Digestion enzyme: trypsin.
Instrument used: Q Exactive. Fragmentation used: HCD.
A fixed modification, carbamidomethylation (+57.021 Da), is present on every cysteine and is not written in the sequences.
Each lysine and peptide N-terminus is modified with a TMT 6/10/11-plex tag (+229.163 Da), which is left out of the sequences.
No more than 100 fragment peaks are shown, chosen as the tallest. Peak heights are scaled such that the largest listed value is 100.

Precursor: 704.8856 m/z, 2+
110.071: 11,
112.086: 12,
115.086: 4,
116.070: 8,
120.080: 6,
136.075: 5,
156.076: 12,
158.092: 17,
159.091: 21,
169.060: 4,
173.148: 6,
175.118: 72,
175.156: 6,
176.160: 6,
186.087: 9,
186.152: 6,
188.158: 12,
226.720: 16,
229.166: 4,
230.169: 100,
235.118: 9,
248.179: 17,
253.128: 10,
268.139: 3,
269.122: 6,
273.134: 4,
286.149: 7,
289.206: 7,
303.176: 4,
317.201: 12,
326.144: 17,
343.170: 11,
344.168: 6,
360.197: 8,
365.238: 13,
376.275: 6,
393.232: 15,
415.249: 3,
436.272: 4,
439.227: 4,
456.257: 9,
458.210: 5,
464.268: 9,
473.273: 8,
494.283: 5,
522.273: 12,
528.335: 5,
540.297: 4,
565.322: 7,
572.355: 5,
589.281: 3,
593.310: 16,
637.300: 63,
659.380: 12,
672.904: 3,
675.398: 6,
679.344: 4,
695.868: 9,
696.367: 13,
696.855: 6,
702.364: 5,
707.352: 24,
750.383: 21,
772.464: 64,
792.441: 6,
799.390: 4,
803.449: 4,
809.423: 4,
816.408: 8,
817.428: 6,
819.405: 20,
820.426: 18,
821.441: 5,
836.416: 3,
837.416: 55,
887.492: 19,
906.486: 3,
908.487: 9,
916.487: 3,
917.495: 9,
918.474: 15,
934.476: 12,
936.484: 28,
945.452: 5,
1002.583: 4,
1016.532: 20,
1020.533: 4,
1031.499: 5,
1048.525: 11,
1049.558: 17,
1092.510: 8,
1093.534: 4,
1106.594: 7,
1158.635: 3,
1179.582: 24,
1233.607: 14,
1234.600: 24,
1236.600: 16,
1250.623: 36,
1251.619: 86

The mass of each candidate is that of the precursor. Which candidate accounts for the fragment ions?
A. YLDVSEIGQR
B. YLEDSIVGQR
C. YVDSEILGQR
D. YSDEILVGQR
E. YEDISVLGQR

Option E.

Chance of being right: 99%
Matched peaks: {"y1": 175.118, "y2": 303.176, "y3": 360.197, "y6": 659.380, "y7": 772.464, "y8": 887.492, "y9": 1016.532, "b1": 393.232, "b2": 522.273, "b3": 637.300, "b4": 750.383, "b5": 837.416, "b6": 936.484, "b7": 1049.558, "b8": 1106.594, "y1-NH3": 158.092, "y2-NH3": 286.149, "y3-NH3": 343.170, "y4-NH3": 456.257, "b5-H2O": 819.405, "b6-H2O": 918.474, "a1": 365.238, "a2": 494.283, "a5": 809.423, "a6": 908.487, "precursor-NH3(2+)": 696.367, "int(GQ)": 186.087, "immonium R-NH3": 112.086, "immonium Y": 136.075, "cleaved tag": 230.169}